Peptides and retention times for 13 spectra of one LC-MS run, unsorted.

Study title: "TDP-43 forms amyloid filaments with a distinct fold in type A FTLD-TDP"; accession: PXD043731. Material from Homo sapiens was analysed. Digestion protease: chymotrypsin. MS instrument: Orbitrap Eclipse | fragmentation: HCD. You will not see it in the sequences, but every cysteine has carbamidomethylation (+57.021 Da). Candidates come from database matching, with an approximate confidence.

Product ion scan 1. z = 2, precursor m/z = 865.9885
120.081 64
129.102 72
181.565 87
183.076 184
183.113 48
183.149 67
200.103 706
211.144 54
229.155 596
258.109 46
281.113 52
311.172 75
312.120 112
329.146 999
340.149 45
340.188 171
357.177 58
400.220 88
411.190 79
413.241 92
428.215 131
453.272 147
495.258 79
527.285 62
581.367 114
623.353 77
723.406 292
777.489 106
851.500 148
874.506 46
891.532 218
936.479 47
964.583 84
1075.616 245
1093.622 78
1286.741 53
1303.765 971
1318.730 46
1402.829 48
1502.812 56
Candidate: AQEVPIEIKPVNPSPL (confidence 99%)
Peak annotations: 183.076 b2-NH3, 200.103 b2, 211.144 y2-H2O, 229.155 y2, 258.109 int. QE, 311.172 int. PVN, 312.120 b3-NH3, 329.146 b3, 340.188 int. PIE, 357.177 int. QEV, 400.220 a4, 411.190 b4-NH3, 413.241 y4, 428.215 b4, 453.272 int. PIEI, 495.258 int. PVNPS, 527.285 y5, 581.367 int. PIEIK, 723.406 y7, 851.500 y8, 964.583 y9, 1075.616 y10-H2O, 1093.622 y10, 1286.741 y12-NH3, 1303.765 y12, 1318.730 b12, 1402.829 y13, 1502.812 b14
tR = 86.8 min

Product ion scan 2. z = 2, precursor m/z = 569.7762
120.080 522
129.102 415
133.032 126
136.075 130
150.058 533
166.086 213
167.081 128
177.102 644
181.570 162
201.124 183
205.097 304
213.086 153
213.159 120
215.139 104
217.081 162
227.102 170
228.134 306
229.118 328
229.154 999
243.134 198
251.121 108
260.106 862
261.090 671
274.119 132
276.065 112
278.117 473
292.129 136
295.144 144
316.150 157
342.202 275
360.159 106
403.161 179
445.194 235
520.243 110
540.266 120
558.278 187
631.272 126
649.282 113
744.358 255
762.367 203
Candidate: GFSEVELVQM (confidence 99%)
Peak annotations: 120.080 immonium F, 150.058 y1, 177.102 a2, 201.124 int. EV-CO, 205.097 b2, 213.159 int. LV, 215.139 int. EL-CO, 217.081 int. SE, 228.134 int. VQ, 229.118 int. EV, 243.134 int. EL, 260.106 y2-H2O, 261.090 y2-NH3, 274.119 b3-H2O, 278.117 y2, 292.129 b3, 316.150 int. SEV, 342.202 int. VEL, 360.159 y3-NH3, 403.161 b4-H2O, 445.194 int. SEVE, 520.243 b5, 631.272 b6-H2O, 649.282 b6, 744.358 b7-H2O, 762.367 b7
tR = 95.2 min

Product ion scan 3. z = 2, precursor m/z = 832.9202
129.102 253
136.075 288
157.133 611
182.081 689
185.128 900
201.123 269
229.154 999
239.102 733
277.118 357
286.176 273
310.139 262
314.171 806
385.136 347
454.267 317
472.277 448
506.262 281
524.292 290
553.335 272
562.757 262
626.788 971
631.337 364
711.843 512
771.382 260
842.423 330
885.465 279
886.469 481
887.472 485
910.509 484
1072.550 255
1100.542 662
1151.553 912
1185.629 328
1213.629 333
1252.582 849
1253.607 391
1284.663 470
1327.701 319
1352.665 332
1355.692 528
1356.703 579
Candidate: ALEVTPDRSMIAAAGY (confidence 99%)
Peak annotations: 136.075 immonium Y, 157.133 a2, 182.081 y1, 185.128 b2, 201.123 int. VT, 239.102 y2, 286.176 a3, 310.139 y3, 314.171 b3, 1072.550 a10, 1100.542 b10, 1151.553 y11, 1185.629 a11, 1213.629 b11, 1284.663 b12, 1327.701 a13, 1355.692 b13, 1356.703 b13 iso1
tR = 77.5 min

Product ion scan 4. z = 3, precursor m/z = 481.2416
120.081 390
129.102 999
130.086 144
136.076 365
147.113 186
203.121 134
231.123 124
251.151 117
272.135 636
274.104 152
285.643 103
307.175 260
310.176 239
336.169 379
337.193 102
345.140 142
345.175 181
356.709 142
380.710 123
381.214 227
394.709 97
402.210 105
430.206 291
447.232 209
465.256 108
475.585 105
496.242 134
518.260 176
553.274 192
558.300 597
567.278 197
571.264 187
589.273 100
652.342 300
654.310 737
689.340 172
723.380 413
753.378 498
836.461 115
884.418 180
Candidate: RDGTKMVSADAYK (confidence 99%)
Peak annotations: 129.102 y1-H2O, 130.086 y1-NH3, 136.076 immonium Y, 147.113 y1, 272.135 b2, 274.104 int. DGT, 310.176 y2, 336.169 b6-H2O 2+, 345.140 int. SADA, 345.175 b6 2+, 381.214 y3, 394.709 b7 2+, 402.210 a4, 430.206 b4, 496.242 y4, 558.300 b5, 567.278 y5, 654.310 y6, 689.340 b6, 753.378 y7, 884.418 y8
tR = 22.0 min

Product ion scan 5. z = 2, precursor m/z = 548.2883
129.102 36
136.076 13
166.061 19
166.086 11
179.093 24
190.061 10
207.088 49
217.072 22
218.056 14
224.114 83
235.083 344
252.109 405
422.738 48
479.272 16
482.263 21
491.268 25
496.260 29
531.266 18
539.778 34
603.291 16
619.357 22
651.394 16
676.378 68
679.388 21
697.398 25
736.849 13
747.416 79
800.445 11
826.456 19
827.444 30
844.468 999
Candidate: NHPAGPRTVF (confidence 99%)
Peak annotations: 166.086 y1, 224.114 a2, 235.083 b2-NH3, 252.109 b2, 422.738 y8 2+, 479.272 int. PAGPR, 482.263 y9-H2O 2+, 491.268 y9 2+, 539.778 prec-NH3 2+, 619.357 y5, 676.378 y6, 747.416 y7, 826.456 y8-H2O, 827.444 y8-NH3, 844.468 y8
tR = 29.0 min

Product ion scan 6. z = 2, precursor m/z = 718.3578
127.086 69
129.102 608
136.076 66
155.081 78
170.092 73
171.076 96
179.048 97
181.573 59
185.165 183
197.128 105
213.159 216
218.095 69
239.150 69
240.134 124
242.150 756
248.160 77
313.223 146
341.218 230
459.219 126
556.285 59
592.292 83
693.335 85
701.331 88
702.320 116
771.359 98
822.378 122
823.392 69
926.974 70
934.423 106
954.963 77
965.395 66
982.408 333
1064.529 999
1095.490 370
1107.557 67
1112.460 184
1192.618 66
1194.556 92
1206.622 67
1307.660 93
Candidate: GALVICETSEQKT (confidence 99%)
Peak annotations: 242.150 b3, 248.160 y2, 313.223 a4, 341.218 b4, 592.292 y5, 693.335 y6, 822.378 y7, 965.395 y8-NH3, 982.408 y8, 1095.490 y9, 1194.556 y10, 1307.660 y11
tR = 39.5 min

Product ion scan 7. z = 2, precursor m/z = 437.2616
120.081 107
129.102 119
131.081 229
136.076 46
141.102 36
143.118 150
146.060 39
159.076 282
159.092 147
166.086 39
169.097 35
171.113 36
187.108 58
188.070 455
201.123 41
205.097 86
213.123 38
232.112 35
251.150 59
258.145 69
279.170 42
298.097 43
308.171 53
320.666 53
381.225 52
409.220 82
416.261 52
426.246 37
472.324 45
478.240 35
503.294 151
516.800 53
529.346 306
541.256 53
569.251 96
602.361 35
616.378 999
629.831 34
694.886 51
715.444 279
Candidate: SAVSGAIRL (confidence 99%)
Peak annotations: 131.081 a2, 143.118 int. AV-CO, 159.076 b2, 169.097 int. VS-H2O, 171.113 int. AV, 187.108 int. VS, 258.145 b3, 472.324 y4, 529.346 y5, 616.378 y6, 715.444 y7
tR = 52.8 min

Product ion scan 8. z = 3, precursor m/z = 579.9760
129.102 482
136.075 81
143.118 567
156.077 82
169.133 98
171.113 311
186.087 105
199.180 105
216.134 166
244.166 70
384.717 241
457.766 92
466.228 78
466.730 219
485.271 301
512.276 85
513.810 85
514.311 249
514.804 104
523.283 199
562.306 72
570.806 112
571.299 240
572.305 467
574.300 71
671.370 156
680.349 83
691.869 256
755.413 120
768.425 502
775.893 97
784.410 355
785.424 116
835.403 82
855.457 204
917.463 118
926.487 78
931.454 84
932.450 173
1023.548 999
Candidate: GLGQGSSKPASPVSPSGPK (confidence 99%)
Peak annotations: 129.102 y1-H2O, 143.118 a2, 171.113 b2, 186.087 int. GQ, 216.134 int. SK, 244.166 y2, 384.717 y8 2+, 485.271 y5, 512.276 y11 2+, 572.305 y6, 574.300 prec-NH3 3+, 671.370 y7, 691.869 y15 2+, 768.425 y8, 775.893 y17-NH3 2+, 784.410 y17 2+, 855.457 y9, 926.487 y10, 1023.548 y11
tR = 24.7 min

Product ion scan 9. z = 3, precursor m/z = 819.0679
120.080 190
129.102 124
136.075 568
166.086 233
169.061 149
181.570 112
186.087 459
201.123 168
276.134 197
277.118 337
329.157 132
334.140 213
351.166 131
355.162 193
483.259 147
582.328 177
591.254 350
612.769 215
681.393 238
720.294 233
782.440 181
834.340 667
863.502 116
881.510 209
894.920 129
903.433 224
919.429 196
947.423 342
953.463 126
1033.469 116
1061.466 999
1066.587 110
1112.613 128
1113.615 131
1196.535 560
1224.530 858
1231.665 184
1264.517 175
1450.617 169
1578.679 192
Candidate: RGDFDENLNYPEQKVVTVGQF (confidence 99%)
Peak annotations: 120.080 immonium F, 136.075 immonium Y, 166.086 y1, 186.087 int. GQ, 201.123 int. VT, 276.134 y2-H2O, 277.118 y2-NH3, 329.157 b3, 334.140 y3-NH3, 351.166 y3, 355.162 int. PEQ, 483.259 int. PEQK, 582.328 int. PEQKV, 591.254 b5, 612.769 b10 2+, 681.393 int. PEQKVV, 720.294 b6, 834.340 b7, 894.920 b15-NH3 2+, 903.433 b15 2+, 919.429 a8, 947.423 b8, 1033.469 a9, 1061.466 b9, 1196.535 a10, 1224.530 b10, 1231.665 y11, 1450.617 b12, 1578.679 b13
tR = 84.0 min

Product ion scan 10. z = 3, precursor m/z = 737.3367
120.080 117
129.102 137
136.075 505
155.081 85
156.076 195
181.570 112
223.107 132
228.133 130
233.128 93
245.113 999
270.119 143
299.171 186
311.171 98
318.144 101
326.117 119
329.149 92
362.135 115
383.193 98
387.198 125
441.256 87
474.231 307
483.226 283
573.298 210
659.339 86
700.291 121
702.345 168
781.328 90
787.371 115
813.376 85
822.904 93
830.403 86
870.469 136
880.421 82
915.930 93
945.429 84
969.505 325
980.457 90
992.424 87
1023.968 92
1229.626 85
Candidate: YSEADASHCIHQILESVNH (confidence 99%)
Peak annotations: 136.075 immonium Y, 156.076 y1, 223.107 a2, 270.119 y2, 362.135 b3-H2O, 700.291 b12 2+, 787.371 y13 2+, 813.376 b14 2+, 822.904 y14 2+, 880.421 y15 2+, 915.930 y16 2+, 980.457 y17 2+, 1023.968 y18 2+
tR = 90.0 min

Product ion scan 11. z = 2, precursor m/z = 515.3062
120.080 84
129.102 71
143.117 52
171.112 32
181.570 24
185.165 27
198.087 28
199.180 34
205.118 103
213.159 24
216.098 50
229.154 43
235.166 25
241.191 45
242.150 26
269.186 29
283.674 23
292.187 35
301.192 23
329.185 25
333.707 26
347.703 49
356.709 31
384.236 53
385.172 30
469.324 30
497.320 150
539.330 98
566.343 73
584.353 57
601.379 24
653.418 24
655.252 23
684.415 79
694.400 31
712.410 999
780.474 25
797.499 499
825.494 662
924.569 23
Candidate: NRLISQIVS (confidence 99%)
Peak annotations: 185.165 int. IV-CO, 198.087 int. SQ-H2O, 205.118 y2, 213.159 int. IV, 216.098 int. SQ, 242.150 int. QI, 283.674 b5-H2O 2+, 347.703 b6-H2O 2+, 356.709 b6 2+, 384.236 b3, 469.324 a4, 497.320 b4, 566.343 b5-H2O, 584.353 b5, 684.415 a6, 694.400 b6-H2O, 712.410 b6, 797.499 a7, 825.494 b7, 924.569 b8
tR = 54.3 min

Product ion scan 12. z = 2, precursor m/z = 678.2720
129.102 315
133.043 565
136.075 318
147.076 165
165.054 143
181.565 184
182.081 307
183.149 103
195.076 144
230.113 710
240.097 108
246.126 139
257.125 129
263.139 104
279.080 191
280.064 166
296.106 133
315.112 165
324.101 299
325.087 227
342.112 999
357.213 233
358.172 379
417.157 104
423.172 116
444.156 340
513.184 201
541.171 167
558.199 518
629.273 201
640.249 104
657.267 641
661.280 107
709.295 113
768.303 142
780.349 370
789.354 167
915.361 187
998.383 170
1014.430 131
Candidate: TQQPGCENVCY (confidence 99%)
Peak annotations: 133.043 immonium C(cam), 136.075 immonium Y, 182.081 y1, 230.113 b2, 315.112 int. PGC, 324.101 y2-H2O, 342.112 y2, 358.172 b3, 423.172 y3-H2O, 444.156 int. PGCE, 558.199 int. PGCEN, 657.267 int. PGCENV, 915.361 b8, 1014.430 b9
tR = 32.0 min

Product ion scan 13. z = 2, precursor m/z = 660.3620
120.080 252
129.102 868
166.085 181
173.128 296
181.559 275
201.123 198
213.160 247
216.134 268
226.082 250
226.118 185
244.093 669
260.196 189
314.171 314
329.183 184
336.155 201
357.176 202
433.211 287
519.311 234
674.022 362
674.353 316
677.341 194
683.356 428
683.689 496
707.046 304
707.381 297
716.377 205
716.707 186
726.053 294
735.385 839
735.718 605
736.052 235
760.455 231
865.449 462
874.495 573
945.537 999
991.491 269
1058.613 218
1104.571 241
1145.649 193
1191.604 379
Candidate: SSSIANLQTASKL (confidence 99%)
Peak annotations: 244.093 b3-H2O, 260.196 y2, 357.176 b4-H2O, 519.311 y5, 760.455 y7, 874.495 y8, 945.537 y9, 1058.613 y10, 1145.649 y11
tR = 57.4 min